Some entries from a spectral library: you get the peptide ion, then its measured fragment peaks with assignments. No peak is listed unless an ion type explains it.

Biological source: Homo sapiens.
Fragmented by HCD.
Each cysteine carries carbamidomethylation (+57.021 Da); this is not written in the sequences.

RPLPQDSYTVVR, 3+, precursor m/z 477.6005
136.08;52 (imm Y)
175.12;31 (y1)
226.12;23 (int(PQ))
254.16;63 (b2)
257.16;9 (y2-NH3)
274.19;21 (y2)
341.15;7 (int(PQD))
349.23;8 (b3-H2O)
367.25;75 (b3)
373.26;26 (y3)
464.30;7 (b4)
474.31;100 (y4)
523.77;7 (y9-H2O++)
592.36;9 (b5)
637.37;55 (y5)
707.39;43 (b6)
724.40;19 (y6)
776.41;7 (b7-H2O)
794.42;19 (b7)
821.42;7 (y7-H2O)
839.43;32 (y7)
Certainty: firm, 99%